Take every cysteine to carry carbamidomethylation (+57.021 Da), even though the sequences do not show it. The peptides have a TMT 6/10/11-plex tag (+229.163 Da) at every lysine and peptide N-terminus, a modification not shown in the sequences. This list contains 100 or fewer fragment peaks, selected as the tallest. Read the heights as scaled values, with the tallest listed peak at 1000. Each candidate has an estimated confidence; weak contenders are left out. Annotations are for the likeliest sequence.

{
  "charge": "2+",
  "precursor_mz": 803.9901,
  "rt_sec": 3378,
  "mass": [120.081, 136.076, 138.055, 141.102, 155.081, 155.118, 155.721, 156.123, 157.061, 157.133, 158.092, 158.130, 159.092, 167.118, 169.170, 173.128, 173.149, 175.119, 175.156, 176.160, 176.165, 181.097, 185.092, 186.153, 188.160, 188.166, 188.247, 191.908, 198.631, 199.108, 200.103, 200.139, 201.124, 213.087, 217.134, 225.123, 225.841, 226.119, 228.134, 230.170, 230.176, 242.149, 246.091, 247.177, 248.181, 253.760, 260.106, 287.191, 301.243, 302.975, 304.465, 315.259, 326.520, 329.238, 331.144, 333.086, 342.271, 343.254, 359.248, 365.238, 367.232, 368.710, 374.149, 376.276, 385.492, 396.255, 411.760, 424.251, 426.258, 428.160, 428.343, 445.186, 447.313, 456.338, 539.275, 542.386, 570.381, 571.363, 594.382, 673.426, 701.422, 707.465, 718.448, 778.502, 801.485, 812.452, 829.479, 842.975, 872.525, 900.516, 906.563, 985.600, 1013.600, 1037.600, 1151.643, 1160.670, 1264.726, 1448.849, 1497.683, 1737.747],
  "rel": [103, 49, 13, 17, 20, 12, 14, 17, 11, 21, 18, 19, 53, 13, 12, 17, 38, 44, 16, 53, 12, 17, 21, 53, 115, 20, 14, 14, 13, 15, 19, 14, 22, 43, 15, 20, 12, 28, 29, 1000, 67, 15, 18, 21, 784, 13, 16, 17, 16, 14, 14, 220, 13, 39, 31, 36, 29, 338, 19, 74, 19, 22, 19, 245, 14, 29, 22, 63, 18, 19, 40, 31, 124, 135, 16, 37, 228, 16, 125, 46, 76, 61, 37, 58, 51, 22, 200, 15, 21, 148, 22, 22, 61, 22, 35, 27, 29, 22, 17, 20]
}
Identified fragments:
120.081	F immonium
230.170	tag ion
315.259	a1
331.144	int MQA
343.254	b1
359.248	y1-NH3
374.149	int NMQ
376.276	y1
428.343	a2
445.186	int NMQA
447.313	y2
456.338	b2
542.386	a3
570.381	b3
594.382	y3
673.426	a4
701.422	b4
707.465	y4
778.502	y5
801.485	a5
812.452	b5-NH3
829.479	b5
872.525	a6
900.516	b6
906.563	y6
985.600	a7
1013.600	b7
1037.600	y7
1151.643	y8
1160.670	b8
1264.726	y9
Peptide call: LINMQAIFAK
Estimated confidence: confident, 99%
Modified residues: only the fixed ones; Formula: C69[13C]8H129N15[15N]2O17S; Calculated monoisotopic mass: 1605.9682 Da; Precursor mass error: -1.6 ppm; Matched intensity: 59%; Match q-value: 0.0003; Protein match: Deoxyhypusine synthase (Dhps, Q6AY53); Residues: 265-274; Protein's organism: Rattus norvegicus; Measured neutral mass: 1605.966 Da; Order taken from the database: none

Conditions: Sampled organism(s): Rattus norvegicus. Sample details: material: whole brain. Proteolytic enzyme: trypsin. Instrument used: Orbitrap Fusion. Fragmentation used: HCD.